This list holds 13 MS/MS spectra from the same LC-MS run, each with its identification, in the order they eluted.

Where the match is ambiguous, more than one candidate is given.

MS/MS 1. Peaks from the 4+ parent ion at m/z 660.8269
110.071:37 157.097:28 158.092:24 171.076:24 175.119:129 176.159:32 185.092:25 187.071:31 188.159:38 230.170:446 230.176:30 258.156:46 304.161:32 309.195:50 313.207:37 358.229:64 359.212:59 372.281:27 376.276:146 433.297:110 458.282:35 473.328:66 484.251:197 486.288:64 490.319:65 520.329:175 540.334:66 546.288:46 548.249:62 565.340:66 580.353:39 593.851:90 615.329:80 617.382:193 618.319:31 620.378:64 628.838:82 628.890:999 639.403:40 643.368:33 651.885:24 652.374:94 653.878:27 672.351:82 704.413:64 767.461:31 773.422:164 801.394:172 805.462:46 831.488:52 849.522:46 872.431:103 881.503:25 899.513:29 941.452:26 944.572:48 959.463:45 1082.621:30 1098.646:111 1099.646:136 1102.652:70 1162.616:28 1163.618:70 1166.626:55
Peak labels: 376.276: y1, 433.297: y2, 520.329: y3, 617.382: y4, 309.195: y4++, 704.413: y5, 805.462: y6, 358.229: b1, 486.288: b2, 615.329: b3, 672.351: b4, 801.394: b5, 872.431: b6, 959.463: b7, 941.452: b7-H2O, 230.170: whole tag
Sequence: [TMT6plex]-QQEGEASSQDM[Oxidation]TAQVTSPSGK[TMT6plex] [99%]
Backbone bonds with an ion: 13 of 20

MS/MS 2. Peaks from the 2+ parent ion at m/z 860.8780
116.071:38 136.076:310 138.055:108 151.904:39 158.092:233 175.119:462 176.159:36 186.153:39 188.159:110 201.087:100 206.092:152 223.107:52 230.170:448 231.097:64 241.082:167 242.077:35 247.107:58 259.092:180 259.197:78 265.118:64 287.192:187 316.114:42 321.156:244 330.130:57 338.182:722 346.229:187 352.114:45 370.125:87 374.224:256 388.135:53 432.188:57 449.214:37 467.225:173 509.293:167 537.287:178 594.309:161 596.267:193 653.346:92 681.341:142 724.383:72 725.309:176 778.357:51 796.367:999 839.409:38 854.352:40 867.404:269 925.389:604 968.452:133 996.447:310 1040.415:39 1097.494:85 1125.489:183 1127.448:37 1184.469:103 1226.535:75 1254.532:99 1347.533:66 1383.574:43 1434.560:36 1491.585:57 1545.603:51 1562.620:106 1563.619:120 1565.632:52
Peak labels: 175.119: y1, 338.182: y2, 467.225: y3, 596.267: y4, 725.309: y5, 854.352: y6, 925.389: y7, 1040.415: y8, 1127.448: y9, 1184.469: y10, 1347.533: y11, 1434.560: y12, 287.192: b1, 374.224: b2, 537.287: b3, 594.309: b4, 681.341: b5, 796.367: b6, 867.404: b7, 996.447: b8, 1125.489: b9, 1254.532: b10, 1383.574: b11, 158.092: y1-NH3, 321.156: y2-NH3, 449.214: y3-H2O, 778.357: b6-H2O, 259.197: a1, 346.229: a2, 509.293: a3, 653.346: a5, 839.409: a7, 968.452: a8, 1097.494: a9, 1226.535: a10, 201.087: internal AE, 231.097: internal EE-CO, 241.082: internal EE-H2O, 259.092: internal EE, 316.114: internal DAE, 330.130: internal AEE, 370.125: internal EEE-H2O, 388.135: internal EEE, 136.076: immonium Y, 230.170: whole tag
Sequence: [TMT6plex]-GSYGSDAEEEEYR [99%]
Backbone bonds with an ion: 12 of 12

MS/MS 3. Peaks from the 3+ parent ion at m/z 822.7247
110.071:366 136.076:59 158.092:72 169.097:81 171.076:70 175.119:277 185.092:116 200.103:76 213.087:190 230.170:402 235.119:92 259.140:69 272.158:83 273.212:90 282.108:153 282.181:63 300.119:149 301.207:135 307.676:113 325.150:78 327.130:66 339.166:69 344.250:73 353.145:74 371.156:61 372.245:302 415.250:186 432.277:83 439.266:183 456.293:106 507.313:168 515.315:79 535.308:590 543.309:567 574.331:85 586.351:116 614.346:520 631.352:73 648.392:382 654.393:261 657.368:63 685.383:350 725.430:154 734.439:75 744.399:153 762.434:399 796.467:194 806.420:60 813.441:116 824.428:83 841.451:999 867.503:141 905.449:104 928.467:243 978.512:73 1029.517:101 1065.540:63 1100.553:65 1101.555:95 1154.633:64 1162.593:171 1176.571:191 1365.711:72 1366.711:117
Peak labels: 175.119: y1, 574.331: y5, 905.449: y8, 301.207: b1, 372.245: b2, 535.308: b3, 648.392: b4, 762.434: b5, 158.092: y1-NH3, 259.140: y2-NH3, 657.368: y6-CH4SO, 744.399: y7-CH4SO, 841.451: y8-CH4SO, 978.512: y9-CH4SO, 1065.540: y10-CH4SO, 1162.593: y11-CH4SO, 1176.571: b9-CH4SO, 273.212: a1, 344.250: a2, 507.313: a3, 734.439: a5, 282.108: internal DPS-H2O, 300.119: internal DPS, 110.071: immonium H, 136.076: immonium Y, 230.170: whole tag
Sequence: [TMT6plex]-AAYLNM[Oxidation]SEDPSHPSM[Oxidation]ALNTR [90%]
Backbone bonds with an ion: 8 of 19

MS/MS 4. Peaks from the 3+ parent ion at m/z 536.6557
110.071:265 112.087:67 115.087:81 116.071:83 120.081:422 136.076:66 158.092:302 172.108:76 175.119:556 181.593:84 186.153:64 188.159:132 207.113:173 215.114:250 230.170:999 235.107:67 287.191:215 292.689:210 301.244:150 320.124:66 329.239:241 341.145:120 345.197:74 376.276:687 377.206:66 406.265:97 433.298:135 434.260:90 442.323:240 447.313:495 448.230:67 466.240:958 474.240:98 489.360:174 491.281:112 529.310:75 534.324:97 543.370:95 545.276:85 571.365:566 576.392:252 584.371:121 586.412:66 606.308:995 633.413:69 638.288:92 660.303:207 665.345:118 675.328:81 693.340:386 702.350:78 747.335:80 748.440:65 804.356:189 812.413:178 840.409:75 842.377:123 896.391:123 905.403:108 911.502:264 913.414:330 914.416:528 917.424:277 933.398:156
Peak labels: 376.276: y1, 447.313: y2, 584.371: y3, 292.689: y3++, 329.239: b1, 442.323: b2, 571.365: b3, 911.502: b6, 301.244: a1, 543.370: a3, 341.145: internal PQD, 110.071: immonium H, 230.170: whole tag
Sequence: [TMT6plex]-VIEPQDIHAK[TMT6plex] [99%]
Backbone bonds with an ion: 7 of 9

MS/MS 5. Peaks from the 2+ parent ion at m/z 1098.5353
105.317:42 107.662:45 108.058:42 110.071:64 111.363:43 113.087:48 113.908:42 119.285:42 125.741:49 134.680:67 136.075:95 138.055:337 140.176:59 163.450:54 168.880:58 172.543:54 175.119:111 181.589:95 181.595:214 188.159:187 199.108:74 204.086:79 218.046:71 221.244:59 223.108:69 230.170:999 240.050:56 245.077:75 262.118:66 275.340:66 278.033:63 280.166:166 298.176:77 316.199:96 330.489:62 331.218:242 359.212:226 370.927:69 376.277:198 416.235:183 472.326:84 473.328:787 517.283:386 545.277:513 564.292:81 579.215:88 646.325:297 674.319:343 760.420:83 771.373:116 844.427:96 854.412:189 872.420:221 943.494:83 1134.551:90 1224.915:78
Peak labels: 376.277: y1, 473.328: y2, 359.212: b1, 416.235: b2, 545.277: b3, 674.319: b4, 771.373: b5, 872.420: b6, 1134.551: b8, 854.412: b6-H2O, 331.218: a1, 517.283: a3, 646.325: a4, 844.427: a6, 199.108: internal PT, 245.077: internal DE, 280.166: internal PTV-H2O, 298.176: internal PTV, 136.075: immonium Y, 230.170: whole tag
Sequence: [TMT6plex]-EGEEPTVYSDEEEPK[TMT6plex] [99%]
Backbone bonds with an ion: 9 of 14
Source protein: Membrane-associated progesterone receptor component 1 (PGRMC1, Q95250)
Protein's organism: Sus scrofa

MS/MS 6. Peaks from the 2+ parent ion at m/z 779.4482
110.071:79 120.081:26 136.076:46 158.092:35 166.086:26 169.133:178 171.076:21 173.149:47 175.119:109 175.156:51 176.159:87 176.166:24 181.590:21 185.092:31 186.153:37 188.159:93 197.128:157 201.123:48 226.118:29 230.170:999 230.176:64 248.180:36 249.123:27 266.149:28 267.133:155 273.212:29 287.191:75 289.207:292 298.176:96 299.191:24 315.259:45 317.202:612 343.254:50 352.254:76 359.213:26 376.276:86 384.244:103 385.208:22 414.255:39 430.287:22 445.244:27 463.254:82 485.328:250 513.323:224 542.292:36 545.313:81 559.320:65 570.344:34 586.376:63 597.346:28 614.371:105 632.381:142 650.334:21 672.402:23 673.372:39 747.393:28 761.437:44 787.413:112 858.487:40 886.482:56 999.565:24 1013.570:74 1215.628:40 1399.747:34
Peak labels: 175.119: y1, 559.320: y5, 672.402: y6, 1013.570: y9, 1215.628: y11, 343.254: b1, 430.287: b2, 545.313: b3, 673.372: b4, 787.413: b5, 886.482: b6, 999.565: b7, 158.092: y1-NH3, 445.244: y4-NH3, 542.292: y5-NH3, 315.259: a1, 858.487: a6, 230.170: whole tag
Sequence: [TMT6plex]-ISDQNVIPSVTR [90%]
Backbone bonds with an ion: 8 of 11
Source protein: GRB10 interacting GYF protein 2 (GIGYF2, A0A0B8RVW3)
Protein's organism: Sus scrofa

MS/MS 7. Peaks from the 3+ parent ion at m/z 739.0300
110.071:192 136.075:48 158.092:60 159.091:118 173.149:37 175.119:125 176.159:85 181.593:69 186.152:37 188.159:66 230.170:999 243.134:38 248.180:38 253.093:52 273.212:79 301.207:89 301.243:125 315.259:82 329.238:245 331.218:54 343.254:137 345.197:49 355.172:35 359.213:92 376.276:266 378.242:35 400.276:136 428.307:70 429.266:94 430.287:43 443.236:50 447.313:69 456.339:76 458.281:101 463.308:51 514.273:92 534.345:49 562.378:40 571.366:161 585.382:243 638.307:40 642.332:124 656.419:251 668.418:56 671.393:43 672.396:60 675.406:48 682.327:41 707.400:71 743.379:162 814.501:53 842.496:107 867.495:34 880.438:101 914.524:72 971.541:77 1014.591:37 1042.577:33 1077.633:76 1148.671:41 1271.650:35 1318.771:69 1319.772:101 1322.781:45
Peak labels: 175.119: y1, 343.254: b1, 456.339: b2, 585.382: b3, 656.419: b4, 842.496: b5, 971.541: b6, 1042.577: b7, 1271.650: b9, 158.092: y1-NH3, 443.236: y5-CH4SO, 514.273: y6-CH4SO, 642.332: y7-CH4SO, 743.379: y8-CH4SO, 880.438: y9-CH4SO, 315.259: a1, 814.501: a5, 110.071: immonium H, 159.091: immonium W, 230.170: whole tag
Sequence: [TMT6plex]-ILEAWEANDHTQAAGGM[Oxidation]R [99%]
Backbone bonds with an ion: 9 of 17

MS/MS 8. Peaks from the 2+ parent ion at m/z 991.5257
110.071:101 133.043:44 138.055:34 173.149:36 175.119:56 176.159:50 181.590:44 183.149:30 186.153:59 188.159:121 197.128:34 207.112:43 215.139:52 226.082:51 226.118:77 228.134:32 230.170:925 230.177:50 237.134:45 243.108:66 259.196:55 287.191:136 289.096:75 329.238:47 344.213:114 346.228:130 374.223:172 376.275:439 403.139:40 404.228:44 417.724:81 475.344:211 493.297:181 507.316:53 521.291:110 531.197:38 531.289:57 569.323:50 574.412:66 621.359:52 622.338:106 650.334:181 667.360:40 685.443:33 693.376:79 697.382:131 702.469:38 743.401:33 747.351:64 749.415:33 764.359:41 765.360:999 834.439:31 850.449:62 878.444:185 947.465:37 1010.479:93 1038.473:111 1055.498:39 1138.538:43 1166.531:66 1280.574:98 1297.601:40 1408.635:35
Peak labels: 376.275: y1, 475.344: y2, 574.412: y3, 702.469: y4, 287.191: b1, 374.223: b2, 521.291: b3, 650.334: b4, 765.360: b5, 878.444: b6, 1038.473: b7, 1166.531: b8, 1280.574: b9, 1408.635: b10, 685.443: y4-NH3, 747.351: b5-H2O, 259.196: a1, 346.228: a2, 493.297: a3, 622.338: a4, 850.449: a6, 1010.479: a7, 1138.538: a8, 228.134: internal QV, 243.108: internal QN, 289.096: internal C[Carbamidomethyl]Q, 403.139: internal C[Carbamidomethyl]QN, 531.197: internal C[Carbamidomethyl]QNQ, 133.043: immonium C(cam), 230.170: whole tag
Sequence: [TMT6plex]-GSFEDLC[Carbamidomethyl]QNQVVK[TMT6plex] [99%]
Backbone bonds with an ion: 12 of 12

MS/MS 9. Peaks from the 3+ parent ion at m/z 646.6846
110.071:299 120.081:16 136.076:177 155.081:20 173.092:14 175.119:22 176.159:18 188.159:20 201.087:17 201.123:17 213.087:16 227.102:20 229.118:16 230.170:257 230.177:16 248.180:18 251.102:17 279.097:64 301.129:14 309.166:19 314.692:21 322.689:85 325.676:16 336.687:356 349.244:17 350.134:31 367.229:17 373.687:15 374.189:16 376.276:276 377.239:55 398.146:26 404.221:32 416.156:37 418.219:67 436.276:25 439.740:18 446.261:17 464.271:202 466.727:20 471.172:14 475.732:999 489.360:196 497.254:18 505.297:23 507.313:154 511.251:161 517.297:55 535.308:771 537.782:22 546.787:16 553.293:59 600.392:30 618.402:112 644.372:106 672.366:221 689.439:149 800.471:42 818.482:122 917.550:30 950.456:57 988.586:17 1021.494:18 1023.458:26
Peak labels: 376.276: y1, 489.360: y2, 618.402: y3, 689.439: y4, 818.482: y5, 917.550: y6, 988.586: y7, 377.239: b1, 464.271: b2, 535.308: b3, 672.366: b4, 336.687: b4++, 418.219: b5++, 950.456: b6, 475.732: b6++, 1021.494: b7, 511.251: b7++, 600.392: y3-H2O, 800.471: y5-H2O, 446.261: b2-H2O, 517.297: b3-H2O, 466.727: b6-H2O++, 349.244: a1, 436.276: a2, 507.313: a3, 644.372: a4, 173.092: internal EA-CO, 201.087: internal EA, 201.123: internal VE-CO, 229.118: internal VE, 251.102: internal YD-CO, 279.097: internal YD, 301.129: internal HY, 350.134: internal YDA, 416.156: internal HYD, 110.071: immonium H, 120.081: immonium F, 136.076: immonium Y, 230.170: whole tag
Sequence: [TMT6plex]-FSAHYDAVEAELK[TMT6plex] [99%]
Backbone bonds with an ion: 12 of 12

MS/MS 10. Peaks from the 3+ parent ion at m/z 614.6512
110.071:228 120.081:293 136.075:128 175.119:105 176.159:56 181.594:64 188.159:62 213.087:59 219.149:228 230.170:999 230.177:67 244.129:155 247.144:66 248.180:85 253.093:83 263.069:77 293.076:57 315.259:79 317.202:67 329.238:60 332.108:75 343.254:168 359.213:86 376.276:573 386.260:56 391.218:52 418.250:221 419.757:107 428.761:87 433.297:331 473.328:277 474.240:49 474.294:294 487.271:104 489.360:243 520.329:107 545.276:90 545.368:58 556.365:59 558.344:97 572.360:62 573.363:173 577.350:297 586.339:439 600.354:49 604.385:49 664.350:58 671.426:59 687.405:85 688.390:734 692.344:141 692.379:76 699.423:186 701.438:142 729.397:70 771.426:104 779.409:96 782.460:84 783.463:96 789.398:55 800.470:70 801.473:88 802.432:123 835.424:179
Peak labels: 376.276: y1, 433.297: y2, 520.329: y3, 577.350: y4, 692.379: y5, 779.409: y6, 343.254: b1, 474.294: b2, 573.363: b3, 688.390: b4, 835.424: b5, 771.426: b5-CH4SO, 315.259: a1, 545.368: a3, 230.170: whole tag
Sequence: [TMT6plex]-IMVDM[Oxidation]LDSDGSGK[TMT6plex] [99%]
Backbone bonds with an ion: 11 of 12

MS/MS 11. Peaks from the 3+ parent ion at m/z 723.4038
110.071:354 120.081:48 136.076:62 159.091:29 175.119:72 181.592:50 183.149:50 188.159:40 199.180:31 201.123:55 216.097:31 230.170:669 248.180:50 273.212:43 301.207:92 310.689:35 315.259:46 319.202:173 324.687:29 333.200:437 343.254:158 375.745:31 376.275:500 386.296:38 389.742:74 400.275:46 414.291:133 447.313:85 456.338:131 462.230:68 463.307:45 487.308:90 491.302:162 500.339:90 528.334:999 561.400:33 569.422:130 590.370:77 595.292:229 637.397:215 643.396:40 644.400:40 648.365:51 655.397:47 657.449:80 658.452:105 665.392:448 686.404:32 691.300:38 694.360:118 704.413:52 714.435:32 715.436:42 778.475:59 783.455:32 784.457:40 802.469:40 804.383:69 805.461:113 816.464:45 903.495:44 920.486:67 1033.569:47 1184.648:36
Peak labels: 376.275: y1, 491.302: y2, 590.370: y3, 704.413: y4, 805.461: y5, 920.486: y6, 1033.569: y7, 301.207: b1, 414.291: b2, 528.334: b3, 665.392: b4, 333.200: b4++, 778.475: b5, 389.742: b5++, 686.404: y4-H2O, 648.365: b4-NH3, 324.687: b4-NH3++, 273.212: a1, 386.296: a2, 500.339: a3, 637.397: a4, 216.097: internal TN, 110.071: immonium H, 230.170: whole tag
Sequence: [TMT6plex]-AINHILEDLDTNVDK[TMT6plex] [99%]
Backbone bonds with an ion: 12 of 14

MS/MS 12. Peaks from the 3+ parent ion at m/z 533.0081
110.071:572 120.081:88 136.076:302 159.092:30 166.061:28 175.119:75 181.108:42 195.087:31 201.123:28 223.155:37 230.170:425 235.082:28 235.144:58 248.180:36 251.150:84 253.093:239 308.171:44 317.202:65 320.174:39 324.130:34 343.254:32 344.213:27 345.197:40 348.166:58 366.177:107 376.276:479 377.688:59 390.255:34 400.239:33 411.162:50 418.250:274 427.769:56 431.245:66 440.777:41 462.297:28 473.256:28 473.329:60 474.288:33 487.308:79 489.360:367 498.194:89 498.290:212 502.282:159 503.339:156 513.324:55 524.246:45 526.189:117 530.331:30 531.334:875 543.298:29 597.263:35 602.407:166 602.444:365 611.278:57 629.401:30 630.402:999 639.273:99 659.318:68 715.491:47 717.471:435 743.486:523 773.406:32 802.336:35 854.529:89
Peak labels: 376.276: y1, 489.360: y2, 602.444: y3, 717.471: y4, 854.529: y5, 427.769: y5++, 317.202: b1, 418.250: b2, 531.334: b3, 630.402: b4, 743.486: b5, 440.777: b6++, 498.290: b7++, 400.239: b2-H2O, 513.324: b3-H2O, 390.255: a2, 503.339: a3, 602.407: a4, 715.491: a5, 223.155: internal LH-CO, 251.150: internal LH, 253.093: internal HD, 366.177: internal LHD, 110.071: immonium H, 230.170: whole tag
Sequence: [TMT6plex]-STLVLHDLLK[TMT6plex] [99%]
Backbone bonds with an ion: 9 of 9

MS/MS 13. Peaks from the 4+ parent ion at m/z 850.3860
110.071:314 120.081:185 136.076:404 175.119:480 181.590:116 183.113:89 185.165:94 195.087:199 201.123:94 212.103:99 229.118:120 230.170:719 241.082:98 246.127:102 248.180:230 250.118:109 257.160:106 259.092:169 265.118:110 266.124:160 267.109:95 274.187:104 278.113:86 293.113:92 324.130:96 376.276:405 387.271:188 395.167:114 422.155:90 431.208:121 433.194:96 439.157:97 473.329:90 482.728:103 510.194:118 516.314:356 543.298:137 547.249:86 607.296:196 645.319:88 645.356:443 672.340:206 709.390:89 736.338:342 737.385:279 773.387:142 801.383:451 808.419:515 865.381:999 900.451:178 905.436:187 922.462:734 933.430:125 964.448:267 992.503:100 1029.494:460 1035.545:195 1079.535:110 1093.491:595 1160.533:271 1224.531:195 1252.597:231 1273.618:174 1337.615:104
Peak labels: 175.119: y1, 274.187: y2, 387.271: y3, 516.314: y4, 645.356: y5, 808.419: y6, 922.462: y7, 1035.545: y8, 1252.597: y10, 607.296: b3, 736.338: b4, 865.381: b5, 964.448: b6, 1093.491: b7, 1224.531: b8, 1337.615: b9, 257.160: y2-NH3, 905.436: y7-NH3, 543.298: b3-CH4SO, 672.340: b4-CH4SO, 801.383: b5-CH4SO, 900.451: b6-CH4SO, 1029.494: b7-CH4SO, 1160.533: b8-CH4SO, 1273.618: b9-CH4SO, 195.087: internal GH, 201.123: internal EV-CO, 229.118: internal EV, 241.082: internal EE-H2O, 250.118: internal NY-CO, 259.092: internal EE, 265.118: internal YE-CO, 266.124: internal AGH, 267.109: internal HE, 278.113: internal NY, 293.113: internal YE, 324.130: internal GHE, 395.167: internal AGHE, 422.155: internal YEE, 439.157: internal GHED, 110.071: immonium H, 136.076: immonium Y, 230.170: whole tag
Sequence: [TMT6plex]-M[Oxidation]TEEEVEMLVAGHEDSNGC[Carbamidomethyl]INYEELVR [90%]
Backbone bonds with an ion: 16 of 26

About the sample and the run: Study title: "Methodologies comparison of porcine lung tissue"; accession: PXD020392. In terms of species, the sample is from Sus scrofa domesticus. Sample conditions: material: lung tissue; tmt mix: control and hydrogen sulfide inhalation lung samples; fraction: fraction 4. The peptides come from proteins digested with trypsin. Spectra were acquired by HCD fragmentation; the instrument was Orbitrap Fusion Lumos.